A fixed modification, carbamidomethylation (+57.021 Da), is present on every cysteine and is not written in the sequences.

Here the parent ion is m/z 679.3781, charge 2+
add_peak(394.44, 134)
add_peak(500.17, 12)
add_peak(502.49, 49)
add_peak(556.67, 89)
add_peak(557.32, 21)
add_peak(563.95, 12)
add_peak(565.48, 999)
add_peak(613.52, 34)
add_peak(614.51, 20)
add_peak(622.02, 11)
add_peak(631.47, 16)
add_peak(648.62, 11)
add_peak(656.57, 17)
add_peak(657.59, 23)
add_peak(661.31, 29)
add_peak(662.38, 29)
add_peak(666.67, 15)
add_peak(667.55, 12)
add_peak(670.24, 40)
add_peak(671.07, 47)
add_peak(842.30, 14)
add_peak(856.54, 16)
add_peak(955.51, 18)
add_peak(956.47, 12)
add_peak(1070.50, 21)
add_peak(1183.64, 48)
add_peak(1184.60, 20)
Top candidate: IDINDRETLIR (almost certain, 99%)
Modifications: none
Calculated monoisotopic mass: 1356.7361 Da
Mass error: +4.1 ppm
Share of listed intensity explained: 80%
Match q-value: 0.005
Species: Trypanosoma brucei
Order not fixed by the main ion series: I1-D2, I3-D5, R6-E7, T8-L9
Fragment assignments:
394.44	y6 2+
502.49	y4
556.67	y9-H2O 2+
565.48	y9 2+
613.52	y5-H2O
856.54	b7
1070.50	b9
1183.64	b10
1184.60	b10 iso1

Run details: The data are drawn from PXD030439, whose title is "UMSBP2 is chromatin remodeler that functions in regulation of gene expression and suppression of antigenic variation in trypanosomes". The sample was sourced from Trypanosoma brucei. Digestion enzyme: trypsin. Run on LTQ Orbitrap, fragmented with CID. MS2 resolution: low (0.5 m/z tolerance).